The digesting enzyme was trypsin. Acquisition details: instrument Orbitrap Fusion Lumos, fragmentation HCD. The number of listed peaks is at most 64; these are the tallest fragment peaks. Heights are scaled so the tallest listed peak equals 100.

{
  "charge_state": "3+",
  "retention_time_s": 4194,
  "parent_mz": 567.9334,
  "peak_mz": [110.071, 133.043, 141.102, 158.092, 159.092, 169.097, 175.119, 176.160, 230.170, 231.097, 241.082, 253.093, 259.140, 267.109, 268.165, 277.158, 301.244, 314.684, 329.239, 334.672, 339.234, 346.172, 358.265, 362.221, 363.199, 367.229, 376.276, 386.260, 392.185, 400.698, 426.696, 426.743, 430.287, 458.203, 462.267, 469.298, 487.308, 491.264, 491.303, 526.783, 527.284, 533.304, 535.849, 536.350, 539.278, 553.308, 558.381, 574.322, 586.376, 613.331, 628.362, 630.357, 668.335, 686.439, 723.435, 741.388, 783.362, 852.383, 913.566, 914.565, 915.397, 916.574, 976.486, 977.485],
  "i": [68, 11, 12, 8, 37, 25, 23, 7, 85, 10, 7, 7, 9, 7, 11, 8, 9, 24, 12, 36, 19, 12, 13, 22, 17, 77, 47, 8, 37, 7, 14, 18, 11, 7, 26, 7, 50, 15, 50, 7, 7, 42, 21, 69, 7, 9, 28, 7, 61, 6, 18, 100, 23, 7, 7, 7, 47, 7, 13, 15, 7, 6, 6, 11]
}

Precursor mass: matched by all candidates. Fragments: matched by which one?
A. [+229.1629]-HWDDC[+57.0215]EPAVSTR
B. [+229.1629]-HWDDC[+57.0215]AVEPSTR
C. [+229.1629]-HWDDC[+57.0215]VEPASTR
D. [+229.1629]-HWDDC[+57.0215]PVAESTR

A; [+229.1629]-HWDDC[+57.0215]EPAVSTR.

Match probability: 99%
Fragment annotation: Imm-H 110.07; Imm-C(cam) 133.04; internal-PA-CO 141.10; y1-NH3 158.09; Imm-W 159.09; internal-PA 169.10; y1 175.12; cleaved tag 230.17; y2-NH3 259.14; internal-PAV 268.17; b2^2 277.16; b3^2 334.67; a1 339.23; y3-NH3 346.17; y3 363.20; b1 367.23; b4^2 392.19; y4 462.27; y5 533.30; b2 553.31; y6-NH3 613.33; y6 630.36; b3 668.34; y7-H2O 741.39; b4 783.36